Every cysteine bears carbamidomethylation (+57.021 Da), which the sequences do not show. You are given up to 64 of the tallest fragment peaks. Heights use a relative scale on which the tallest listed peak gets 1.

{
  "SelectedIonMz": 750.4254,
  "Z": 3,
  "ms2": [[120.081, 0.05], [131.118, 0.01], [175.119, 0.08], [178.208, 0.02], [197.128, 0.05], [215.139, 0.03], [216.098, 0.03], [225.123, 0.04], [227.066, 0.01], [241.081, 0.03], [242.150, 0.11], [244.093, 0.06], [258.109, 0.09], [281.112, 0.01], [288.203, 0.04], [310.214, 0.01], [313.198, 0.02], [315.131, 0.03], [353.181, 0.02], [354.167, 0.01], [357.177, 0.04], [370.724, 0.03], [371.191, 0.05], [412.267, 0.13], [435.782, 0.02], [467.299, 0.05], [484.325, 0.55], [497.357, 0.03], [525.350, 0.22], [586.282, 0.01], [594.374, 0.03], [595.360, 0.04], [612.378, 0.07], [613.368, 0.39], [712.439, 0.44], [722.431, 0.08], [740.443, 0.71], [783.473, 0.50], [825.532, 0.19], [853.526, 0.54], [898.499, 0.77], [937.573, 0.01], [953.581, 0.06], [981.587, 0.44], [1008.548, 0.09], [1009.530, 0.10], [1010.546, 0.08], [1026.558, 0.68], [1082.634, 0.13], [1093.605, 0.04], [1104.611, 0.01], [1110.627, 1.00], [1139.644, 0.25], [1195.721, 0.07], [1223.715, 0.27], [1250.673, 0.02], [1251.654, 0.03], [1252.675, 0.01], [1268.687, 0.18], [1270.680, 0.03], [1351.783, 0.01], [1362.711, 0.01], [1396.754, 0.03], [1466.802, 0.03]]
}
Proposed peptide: RGVVLSQLQELQDAVEPVLR (confident, 99%)
Mods: none | Formula: C98H169N29O31 | Calculated monoisotopic mass: 2248.2539 Da | Explained intensity: 95% | Bond coverage: 16 of 19 | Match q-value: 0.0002 | Precursor neutral mass: 2248.254 Da | Order not fixed by the main ion series: R1-V3, P17-V18
Interpreted peaks:
175.119 → y1
288.203 → y2
484.325 → y4
613.368 → y5
712.439 → y6
783.473 → y7
898.499 → y8
1026.558 → y9
1139.644 → y10
1268.687 → y11
1396.754 → y12
313.198 → b3
412.267 → b4
525.350 → b5
612.378 → b6
740.443 → b7
370.724 → b7²⁺
853.526 → b8
981.587 → b9
1110.627 → b10
1223.715 → b11
1351.783 → b12
1466.802 → b13
467.299 → y4-NH3
1008.548 → y9-H2O
1009.530 → y9-NH3
1250.673 → y11-H2O
1251.654 → y11-NH3
594.374 → b6-H2O
595.360 → b6-NH3
722.431 → b7-H2O
1093.605 → b10-NH3
497.357 → a5
825.532 → a8
1082.634 → a10
1195.721 → a11
197.128 → int PV
216.098 → int SQ
242.150 → int QL
244.093 → int QD
258.109 → int QE
310.214 → int PVL
315.131 → int QDA
353.181 → int LQE-H2O
357.177 → int LQD
371.191 → int LQE

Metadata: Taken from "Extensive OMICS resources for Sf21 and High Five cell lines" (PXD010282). The study's record names Spodoptera frugiperda and Trichoplusia ni. Conditions of this sample: strain: High Five; material: cells; extract: tryptic peptides, high pH reversed-phase prefractionated; method: MaxQuant Andromeda peak list, HCD FTMS. Protease used: trypsin. Note that fragments of known charge are reported as if singly charged.